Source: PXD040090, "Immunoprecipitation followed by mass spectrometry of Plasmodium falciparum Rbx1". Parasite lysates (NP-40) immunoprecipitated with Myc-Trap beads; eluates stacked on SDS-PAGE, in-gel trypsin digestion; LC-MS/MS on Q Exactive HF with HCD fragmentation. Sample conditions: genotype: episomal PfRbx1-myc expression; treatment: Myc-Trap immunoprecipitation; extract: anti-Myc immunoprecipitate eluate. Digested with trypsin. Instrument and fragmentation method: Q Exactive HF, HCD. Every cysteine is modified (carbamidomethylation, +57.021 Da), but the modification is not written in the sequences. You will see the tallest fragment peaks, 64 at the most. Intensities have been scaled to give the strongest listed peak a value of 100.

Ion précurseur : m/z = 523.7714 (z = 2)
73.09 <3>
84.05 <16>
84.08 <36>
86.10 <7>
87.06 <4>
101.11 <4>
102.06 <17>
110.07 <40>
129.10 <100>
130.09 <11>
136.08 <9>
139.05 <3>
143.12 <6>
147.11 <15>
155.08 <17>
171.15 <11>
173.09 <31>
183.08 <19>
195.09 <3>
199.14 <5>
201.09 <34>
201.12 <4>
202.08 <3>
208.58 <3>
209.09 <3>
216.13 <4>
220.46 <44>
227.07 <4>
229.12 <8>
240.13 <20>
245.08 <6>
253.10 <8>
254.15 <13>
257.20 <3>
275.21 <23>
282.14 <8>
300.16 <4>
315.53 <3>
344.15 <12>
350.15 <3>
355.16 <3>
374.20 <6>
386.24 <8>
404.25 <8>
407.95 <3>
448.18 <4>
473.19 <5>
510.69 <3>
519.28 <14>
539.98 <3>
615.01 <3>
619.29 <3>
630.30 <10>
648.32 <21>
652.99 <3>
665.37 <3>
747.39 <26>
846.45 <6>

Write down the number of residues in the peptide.
Length: 9 residues.

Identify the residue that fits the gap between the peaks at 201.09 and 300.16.
The match is valine (V): gap 99.07, residue mass 99.07.

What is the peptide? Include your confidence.
EAVVEDEKK (almost certain)

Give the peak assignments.
84.05 (imm E-H2O) | 84.08 (imm K-NH3) | 101.11 (imm K) | 102.06 (a1) | 129.10 (y1-H2O) | 130.09 (y1-NH3) | 147.11 (y1) | 173.09 (a2) | 183.08 (b2-H2O) | 201.09 (b2) | 257.20 (y2-H2O) | 275.21 (y2) | 282.14 (b3-H2O) | 300.16 (b3) | 344.15 (internal-VED) | 374.20 (y6^2) | 386.24 (y3-H2O) | 404.25 (y3) | 473.19 (internal-VEDE) | 519.28 (y4) | 630.30 (y5-H2O) | 648.32 (y5) | 747.39 (y6) | 846.45 (y7)

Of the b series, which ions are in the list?
b2 and b3.

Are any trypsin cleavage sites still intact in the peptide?
1 found, after K8.

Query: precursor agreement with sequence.
Since the calculated m/z is 523.7719, the error works out to -0.9 ppm.

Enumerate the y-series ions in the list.
y1, y2, y3, y4, y5, y6 and y7.